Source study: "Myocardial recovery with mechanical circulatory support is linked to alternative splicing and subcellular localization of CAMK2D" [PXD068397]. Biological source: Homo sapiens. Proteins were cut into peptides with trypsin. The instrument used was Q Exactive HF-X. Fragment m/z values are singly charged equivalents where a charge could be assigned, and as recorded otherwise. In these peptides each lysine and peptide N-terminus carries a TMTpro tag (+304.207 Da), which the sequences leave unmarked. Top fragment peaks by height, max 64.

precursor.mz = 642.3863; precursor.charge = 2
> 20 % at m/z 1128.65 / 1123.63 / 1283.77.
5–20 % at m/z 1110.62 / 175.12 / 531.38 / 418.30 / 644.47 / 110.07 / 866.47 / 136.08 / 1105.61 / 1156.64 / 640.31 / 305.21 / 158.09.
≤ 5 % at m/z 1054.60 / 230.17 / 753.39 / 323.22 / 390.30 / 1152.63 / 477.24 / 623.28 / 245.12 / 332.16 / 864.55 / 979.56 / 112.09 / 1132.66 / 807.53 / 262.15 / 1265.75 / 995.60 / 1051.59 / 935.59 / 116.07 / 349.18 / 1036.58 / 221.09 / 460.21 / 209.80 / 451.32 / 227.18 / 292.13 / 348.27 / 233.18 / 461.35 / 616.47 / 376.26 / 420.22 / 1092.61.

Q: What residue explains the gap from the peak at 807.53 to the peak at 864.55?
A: Subtraction gives 57.02, which matches the residue mass of glycine (G) (57.02).

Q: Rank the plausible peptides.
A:
- LLIYGASSR: 0.99

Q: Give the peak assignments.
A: y1 175.12 | y2 262.15 | y3 349.18 | y4 420.22 | y5 477.24 | y6 640.31 | y7 753.39 | y8 866.47 | b1 418.30 | b2 531.38 | b3 644.47 | b4 807.53 | b5 864.55 | b6 935.59 | y1-NH3 158.09 | y2-NH3 245.12 | y3-NH3 332.16 | y5-NH3 460.21 | y6-NH3 623.28 | a1 390.30 | a3 616.47 | prec 1283.77 | internal YGA 292.13 | immonium R-NH3 112.09 | immonium Y 136.08 | intact tag 305.21